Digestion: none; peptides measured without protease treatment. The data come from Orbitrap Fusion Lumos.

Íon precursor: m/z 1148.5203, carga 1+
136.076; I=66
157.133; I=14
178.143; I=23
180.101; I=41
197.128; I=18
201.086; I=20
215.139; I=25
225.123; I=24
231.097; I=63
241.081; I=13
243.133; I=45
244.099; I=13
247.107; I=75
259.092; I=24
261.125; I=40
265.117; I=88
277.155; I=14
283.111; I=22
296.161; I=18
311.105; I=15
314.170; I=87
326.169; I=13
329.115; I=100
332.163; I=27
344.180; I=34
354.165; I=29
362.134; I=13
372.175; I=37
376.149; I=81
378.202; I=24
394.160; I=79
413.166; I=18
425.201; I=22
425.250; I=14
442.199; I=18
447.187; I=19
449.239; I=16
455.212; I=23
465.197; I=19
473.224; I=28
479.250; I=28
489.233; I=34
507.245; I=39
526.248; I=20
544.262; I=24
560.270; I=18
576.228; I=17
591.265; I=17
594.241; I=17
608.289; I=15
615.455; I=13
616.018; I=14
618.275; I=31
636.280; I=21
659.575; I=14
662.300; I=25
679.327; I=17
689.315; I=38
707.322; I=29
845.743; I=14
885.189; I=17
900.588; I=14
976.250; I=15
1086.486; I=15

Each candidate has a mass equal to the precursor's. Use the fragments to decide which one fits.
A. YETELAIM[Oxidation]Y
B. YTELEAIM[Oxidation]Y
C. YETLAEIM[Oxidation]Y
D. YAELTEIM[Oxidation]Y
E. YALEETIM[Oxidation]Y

Pick B, YTELEAIM[Oxidation]Y. b and y ions that find a matching peak: 5 for A, 7 for B, 5 for C, 3 for D and 3 for E.

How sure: 0.99
What each peak is:
136.076	imm. Y
265.117	b2
296.161	int. LEA-H2O
311.105	y2-H2O
314.170	int. LEA
326.169	int. TEL-H2O
329.115	y2
332.163	int. AIM[Oxidation]
344.180	int. TEL
354.165	int. ELE-H2O
372.175	int. ELE
378.202	y3-CH4SO
394.160	b3
442.199	y3
449.239	y4-CH4SO
473.224	int. TELE
479.250	a4
489.233	b4-H2O
507.245	b4
608.289	a5
618.275	b5-H2O
636.280	b5
679.327	a6
689.315	b6-H2O
707.322	b6